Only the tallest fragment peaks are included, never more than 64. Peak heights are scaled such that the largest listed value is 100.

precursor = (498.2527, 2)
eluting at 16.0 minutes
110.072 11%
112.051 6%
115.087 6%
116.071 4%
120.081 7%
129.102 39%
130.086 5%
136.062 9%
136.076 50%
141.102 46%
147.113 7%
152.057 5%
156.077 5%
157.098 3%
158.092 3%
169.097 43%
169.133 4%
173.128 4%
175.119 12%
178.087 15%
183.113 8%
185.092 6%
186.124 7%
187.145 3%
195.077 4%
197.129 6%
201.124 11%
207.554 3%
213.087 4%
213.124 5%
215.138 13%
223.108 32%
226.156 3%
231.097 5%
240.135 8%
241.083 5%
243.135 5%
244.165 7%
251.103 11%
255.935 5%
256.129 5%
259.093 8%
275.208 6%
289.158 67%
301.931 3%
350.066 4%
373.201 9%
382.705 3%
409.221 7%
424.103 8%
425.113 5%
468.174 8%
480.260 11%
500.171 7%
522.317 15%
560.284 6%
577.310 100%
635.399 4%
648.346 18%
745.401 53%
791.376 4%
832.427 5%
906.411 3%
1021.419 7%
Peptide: YSPAPAAYR
Certainty: confident
Mods: none | Precursor mass error: +3.6 ppm | Bonds covered: 7 of 8
Ion assignments: y1 = 175.119 | y3 = 409.221 | y4 = 480.260 | y5 = 577.310 | y5²⁺ = 289.158 | y6 = 648.346 | y7 = 745.401 | y7²⁺ = 373.201 | y8 = 832.427 | b2 = 251.103 | y1-NH3 = 158.092 | y5-NH3 = 560.284 | a2 = 223.108 | internal PA-CO = 141.102 | internal SP-CO = 157.098 | internal PA = 169.097 | internal SP = 185.092 | internal APA = 240.135 | internal SPA = 256.129 | imm(Y) = 136.076

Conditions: Protease used: trypsin. Which instrument and fragmentation? Q Exactive and HCD.